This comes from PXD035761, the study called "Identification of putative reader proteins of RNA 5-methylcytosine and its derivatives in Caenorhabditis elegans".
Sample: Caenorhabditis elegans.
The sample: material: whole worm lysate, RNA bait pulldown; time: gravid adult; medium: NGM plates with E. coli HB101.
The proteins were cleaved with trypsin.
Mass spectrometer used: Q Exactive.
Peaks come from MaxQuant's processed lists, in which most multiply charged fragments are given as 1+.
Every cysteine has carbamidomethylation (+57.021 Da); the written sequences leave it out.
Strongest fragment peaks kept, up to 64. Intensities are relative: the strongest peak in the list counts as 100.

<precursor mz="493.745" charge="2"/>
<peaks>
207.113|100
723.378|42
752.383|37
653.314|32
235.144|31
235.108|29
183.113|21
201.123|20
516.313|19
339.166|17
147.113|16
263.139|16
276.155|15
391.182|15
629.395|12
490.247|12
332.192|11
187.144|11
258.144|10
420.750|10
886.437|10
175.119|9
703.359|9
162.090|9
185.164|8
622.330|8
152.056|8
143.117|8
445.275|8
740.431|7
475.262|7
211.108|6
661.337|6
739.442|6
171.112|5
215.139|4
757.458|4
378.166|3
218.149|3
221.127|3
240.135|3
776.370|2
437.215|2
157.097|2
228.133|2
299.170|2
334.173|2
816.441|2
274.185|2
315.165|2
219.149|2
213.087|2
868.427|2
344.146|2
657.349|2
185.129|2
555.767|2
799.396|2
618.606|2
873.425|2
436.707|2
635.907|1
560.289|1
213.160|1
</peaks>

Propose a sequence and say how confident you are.
SFVYVDEK (firm)

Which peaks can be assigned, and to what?
y1 +K (147.113); y2 +E (276.155); y3 +D (391.182); y4 +V (490.247); y5 +Y (653.314); y6 +V (752.383); b2 +SF (235.108); b3 +V (334.173); y2-H2O (258.144); a2 (207.113); internal-VY-CO (235.144); internal-VY (263.139); internal-VDE (344.146); internal-YVD (378.166)

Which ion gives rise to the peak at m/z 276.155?
It is y2 at m/z 276.155: the last 2 residues (EK), charge 1+.